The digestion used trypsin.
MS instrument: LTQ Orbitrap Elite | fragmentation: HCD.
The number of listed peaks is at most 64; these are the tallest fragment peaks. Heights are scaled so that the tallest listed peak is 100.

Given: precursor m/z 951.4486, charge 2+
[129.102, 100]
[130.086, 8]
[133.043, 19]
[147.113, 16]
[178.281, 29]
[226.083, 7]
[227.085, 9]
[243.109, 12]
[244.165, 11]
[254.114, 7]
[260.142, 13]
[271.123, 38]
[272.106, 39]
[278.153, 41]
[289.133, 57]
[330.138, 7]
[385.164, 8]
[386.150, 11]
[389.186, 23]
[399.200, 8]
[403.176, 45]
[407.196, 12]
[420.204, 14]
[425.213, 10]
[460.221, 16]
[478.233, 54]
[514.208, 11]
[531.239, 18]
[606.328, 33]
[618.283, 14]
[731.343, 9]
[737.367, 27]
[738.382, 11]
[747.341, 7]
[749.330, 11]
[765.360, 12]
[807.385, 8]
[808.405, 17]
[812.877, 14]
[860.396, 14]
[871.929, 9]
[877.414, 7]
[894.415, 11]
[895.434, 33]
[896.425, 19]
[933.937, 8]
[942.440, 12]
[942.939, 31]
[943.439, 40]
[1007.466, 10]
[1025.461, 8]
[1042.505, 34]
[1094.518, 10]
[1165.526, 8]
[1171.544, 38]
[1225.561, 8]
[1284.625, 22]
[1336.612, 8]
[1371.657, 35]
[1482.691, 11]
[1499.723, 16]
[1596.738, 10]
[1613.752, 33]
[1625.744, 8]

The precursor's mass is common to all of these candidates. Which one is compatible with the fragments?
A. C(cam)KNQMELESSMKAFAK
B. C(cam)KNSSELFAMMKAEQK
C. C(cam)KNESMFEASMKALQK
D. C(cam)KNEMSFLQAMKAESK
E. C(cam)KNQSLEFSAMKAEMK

It is E, C(cam)KNQSLEFSAMKAEMK. Matched b and y fragment ions: 8 for A, 6 for B, 6 for C, 6 for D and 23 for E.

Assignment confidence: secure, 99%
Ions assigned:
129.102,y1-H2O
289.133,b2
478.233,y4
403.176,b3
278.153,y2
943.439,prec-NH3 2+ iso1
272.106,b2-NH3
271.123,b2-H2O
1171.544,y10
1371.657,y12
1042.505,y9
606.328,y5
895.434,y8
1613.752,y14
942.939,prec-NH3 2+
737.367,y6
389.186,y3-H2O
1284.625,y11
133.043,a1
531.239,b4
808.405,y7
460.221,y4-H2O
147.113,y1
1499.723,y13
860.396,b7
812.877,b14 2+
260.142,y2-H2O
407.196,y3
942.440,prec-H2O 2+
243.109,int NQ
386.150,b3-NH3
514.208,b4-NH3
1482.691,y13-NH3
1596.738,y14-NH3
1007.466,b8
731.343,b6
130.086,y1-NH3
1165.526,b10
385.164,b3-H2O
807.385,y14 2+
330.138,int NQS